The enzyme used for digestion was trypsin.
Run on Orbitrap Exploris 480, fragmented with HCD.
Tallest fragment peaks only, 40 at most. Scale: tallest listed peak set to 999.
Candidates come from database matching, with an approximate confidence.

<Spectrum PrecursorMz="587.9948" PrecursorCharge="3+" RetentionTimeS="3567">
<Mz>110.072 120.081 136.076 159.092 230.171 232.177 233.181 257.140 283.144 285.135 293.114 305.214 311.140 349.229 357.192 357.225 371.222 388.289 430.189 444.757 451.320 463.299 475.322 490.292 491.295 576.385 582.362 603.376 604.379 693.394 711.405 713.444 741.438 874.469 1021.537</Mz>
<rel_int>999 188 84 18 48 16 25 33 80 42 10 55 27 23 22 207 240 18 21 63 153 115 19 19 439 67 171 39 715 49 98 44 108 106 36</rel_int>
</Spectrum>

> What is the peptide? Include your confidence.
(tmtpro)-WLHFYEMK(tmtpro)
Confidence: 99%

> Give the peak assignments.
110.072 is imm H, 120.081 is imm F, 136.076 is imm Y, 159.092 is imm W, 257.140 is internal HF-CO, 283.144 is internal FY-CO, 285.135 is internal HF, 293.114 is internal YE, 305.214 is tag ion, 311.140 is internal FY, 371.222 is b3 2+, 444.757 is b4 2+, 451.320 is y1, 463.299 is a1, 491.295 is b1, 576.385 is a2, 582.362 is y2, 604.379 is b2, 693.394 is y3-H2O, 711.405 is y3, 713.444 is a3, 741.438 is b3, 874.469 is y4, 1021.537 is y5

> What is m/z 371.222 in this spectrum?
m/z 371.222, ion b3 2+, the first 3 residues (WLH), charge 2+.

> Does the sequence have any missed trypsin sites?
Zero missed sites.

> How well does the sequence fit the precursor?
theoretical_mz=587.9929; error=+3.2 ppm.